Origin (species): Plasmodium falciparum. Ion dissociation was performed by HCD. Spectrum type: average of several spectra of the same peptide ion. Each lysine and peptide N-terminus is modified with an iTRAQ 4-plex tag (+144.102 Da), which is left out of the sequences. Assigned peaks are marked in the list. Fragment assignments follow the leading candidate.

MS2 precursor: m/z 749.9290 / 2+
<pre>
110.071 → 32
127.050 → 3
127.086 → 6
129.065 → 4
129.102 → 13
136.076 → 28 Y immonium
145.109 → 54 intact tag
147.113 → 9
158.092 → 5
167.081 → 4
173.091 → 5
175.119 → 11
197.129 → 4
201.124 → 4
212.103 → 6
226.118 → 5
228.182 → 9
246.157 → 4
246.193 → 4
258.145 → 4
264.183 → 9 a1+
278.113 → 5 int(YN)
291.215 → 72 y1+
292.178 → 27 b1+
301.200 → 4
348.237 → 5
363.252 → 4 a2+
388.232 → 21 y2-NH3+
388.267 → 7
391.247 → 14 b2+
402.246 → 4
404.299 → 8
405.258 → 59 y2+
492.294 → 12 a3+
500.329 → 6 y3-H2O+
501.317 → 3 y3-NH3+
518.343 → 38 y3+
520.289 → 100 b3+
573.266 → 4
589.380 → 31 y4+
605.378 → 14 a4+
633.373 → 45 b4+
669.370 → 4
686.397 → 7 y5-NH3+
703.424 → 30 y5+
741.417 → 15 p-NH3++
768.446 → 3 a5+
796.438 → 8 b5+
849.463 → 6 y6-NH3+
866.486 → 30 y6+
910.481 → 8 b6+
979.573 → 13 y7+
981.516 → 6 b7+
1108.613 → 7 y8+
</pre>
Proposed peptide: FVELYNALNK (confident)
Chemical formula: C65[13C]6H111N15[15N]2O18; Calculated monoisotopic mass: 1497.8435 Da; Bond coverage: 9 of 9